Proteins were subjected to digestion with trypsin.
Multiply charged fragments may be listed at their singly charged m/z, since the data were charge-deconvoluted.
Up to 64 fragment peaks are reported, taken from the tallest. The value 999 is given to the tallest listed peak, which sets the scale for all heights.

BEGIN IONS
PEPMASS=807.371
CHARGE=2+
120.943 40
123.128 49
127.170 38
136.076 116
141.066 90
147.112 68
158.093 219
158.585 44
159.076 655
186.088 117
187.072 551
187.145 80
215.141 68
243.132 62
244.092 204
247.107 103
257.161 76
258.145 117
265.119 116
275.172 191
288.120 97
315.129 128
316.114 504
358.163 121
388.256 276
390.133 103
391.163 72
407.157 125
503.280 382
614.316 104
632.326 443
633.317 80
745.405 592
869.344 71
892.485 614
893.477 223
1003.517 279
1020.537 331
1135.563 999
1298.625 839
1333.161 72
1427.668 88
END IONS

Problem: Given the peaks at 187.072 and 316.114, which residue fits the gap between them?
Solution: Taking the difference yields 129.042, in agreement with glutamate (E), residue mass 129.043.

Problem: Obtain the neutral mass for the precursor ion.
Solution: Using (m/z − 1.00728) × 2, the mass is 1612.727 Da.

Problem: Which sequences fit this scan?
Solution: N(+0.98)AEYDQFLEDLQK 0.98

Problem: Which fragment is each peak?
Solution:
- 1135.563: y(9)+
- 1298.625: y(10)+
- 159.076: a(2)+
- 892.485: y(7)+
- 745.405: y(6)+
- 187.072: b(2)+
- 316.114: b(3)+
- 632.326: y(5)+
- 503.280: y(4)+
- 1020.537: y(8)+
- 1003.517: y(8)-NH3+
- 388.256: y(3)+
- 244.092: int(DQ)
- 275.172: y(2)+
- 407.157: int(YDQ)
- 358.163: int(LED)
- 258.145: y(2)-NH3+
- 136.076: immonium Y
- 614.316: y(5)-H2O+
- 288.120: a(3)+
- 1427.668: y(11)+
- 257.161: y(2)-H2O+
- 391.163: int(DQF)
- 147.112: y(1)+
- 215.141: int(LE-CO)
- 243.132: int(LE)

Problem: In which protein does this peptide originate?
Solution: SFRICE_013406 (SFRICE_013406, A0A2H1WEN9, Spodoptera frugiperda), residues 49 to 61 (shared; other genes: 1).